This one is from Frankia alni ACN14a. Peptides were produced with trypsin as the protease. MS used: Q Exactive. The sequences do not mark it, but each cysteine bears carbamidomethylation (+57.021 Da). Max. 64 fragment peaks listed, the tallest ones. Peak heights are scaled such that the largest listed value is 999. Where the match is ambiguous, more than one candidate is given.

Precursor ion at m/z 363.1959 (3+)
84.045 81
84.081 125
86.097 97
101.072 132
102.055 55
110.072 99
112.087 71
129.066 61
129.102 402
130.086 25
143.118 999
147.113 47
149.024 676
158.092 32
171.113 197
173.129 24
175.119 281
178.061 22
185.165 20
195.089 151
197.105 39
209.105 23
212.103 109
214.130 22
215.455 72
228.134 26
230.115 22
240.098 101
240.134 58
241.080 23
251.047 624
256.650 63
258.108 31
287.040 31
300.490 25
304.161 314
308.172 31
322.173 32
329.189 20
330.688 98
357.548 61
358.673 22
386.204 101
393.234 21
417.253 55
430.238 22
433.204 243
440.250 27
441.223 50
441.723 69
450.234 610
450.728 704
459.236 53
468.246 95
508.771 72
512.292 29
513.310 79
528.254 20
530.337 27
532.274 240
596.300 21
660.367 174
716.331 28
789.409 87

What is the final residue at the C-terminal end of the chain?
Arginine [R].

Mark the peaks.
175.119: y1 +R; 304.161: y2 +E; 433.204: y3 +E; 532.274: y4 +V; 660.367: y5 +K; 330.688: y5^2+; 789.409: y6 +E; 459.236: y7^2+ +Q; 508.771: y8^2+ +V; 171.113: b2 +AV; 158.092: y1-NH3; 322.173: y5-NH3^2+; 386.204: y6-H2O^2+; 450.234: y7-H2O^2+; 450.728: y7-NH3^2+; 143.118: a2; 228.134: int(VQ); 230.115: int(QE-CO); 240.098: int(QE-H2O); 258.108: int(QE); 84.045: imm(E-H2O); 84.081: imm(K-NH3); 101.072: imm(Q); 102.055: imm(E); 112.087: imm(R-NH3)

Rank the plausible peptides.
AVQEKVEER
Confidence in the match: very high, 99%

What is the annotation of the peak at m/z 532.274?
Identity of m/z 532.274: y4 - the last 4 residues (VEER), charge 1+.

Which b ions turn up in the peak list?
b2.

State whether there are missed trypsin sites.
It contains 1, located after K5.

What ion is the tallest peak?
The identity of the m/z 143.118 peak is a2: the first 2 residues (AV), charge 1+, minus CO.